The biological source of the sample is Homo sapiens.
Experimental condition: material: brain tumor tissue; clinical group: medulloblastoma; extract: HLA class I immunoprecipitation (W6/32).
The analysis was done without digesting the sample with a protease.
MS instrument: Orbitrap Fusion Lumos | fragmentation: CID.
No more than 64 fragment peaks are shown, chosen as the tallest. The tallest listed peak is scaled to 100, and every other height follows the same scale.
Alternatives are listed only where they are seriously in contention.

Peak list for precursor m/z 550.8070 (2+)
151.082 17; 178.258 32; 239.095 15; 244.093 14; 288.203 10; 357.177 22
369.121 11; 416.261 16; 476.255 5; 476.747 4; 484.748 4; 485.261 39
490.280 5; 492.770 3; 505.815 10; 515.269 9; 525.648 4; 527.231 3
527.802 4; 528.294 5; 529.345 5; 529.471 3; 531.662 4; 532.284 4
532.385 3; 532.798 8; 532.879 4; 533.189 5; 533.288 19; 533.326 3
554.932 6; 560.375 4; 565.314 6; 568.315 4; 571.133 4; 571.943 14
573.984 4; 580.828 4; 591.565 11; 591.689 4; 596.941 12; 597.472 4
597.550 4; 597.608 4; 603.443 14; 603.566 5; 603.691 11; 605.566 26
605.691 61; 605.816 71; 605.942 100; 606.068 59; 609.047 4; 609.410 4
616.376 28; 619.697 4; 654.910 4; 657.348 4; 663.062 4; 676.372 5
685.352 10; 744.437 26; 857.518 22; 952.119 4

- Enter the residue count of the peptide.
  It contains 9 residues.

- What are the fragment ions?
  288.203 y2+ +RL
416.261 y3+ +Q
529.345 y4+ +I
616.376 y5+ +S
744.437 y6+ +Q
857.518 y7+ +L
244.093 b2+ +NE
357.177 b3+ +L
685.352 b6+ +QSI
485.261 b8++ +QR
476.255 b8-H2O++
476.747 b8-NH3++

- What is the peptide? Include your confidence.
  NELQSIQRL (prob. 0.99)

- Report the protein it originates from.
  T-box transcription factor TBX2 (TBX2, Q13207), residues 686 to 694.

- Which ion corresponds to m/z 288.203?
  m/z 288.203 represents y2+, namely the last 2 residues (RL), charge 1+.

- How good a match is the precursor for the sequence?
  A theoretical m/z of 550.8066 puts the error at +0.8 ppm.

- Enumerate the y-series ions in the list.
  y2, y3, y4, y5, y6 and y7.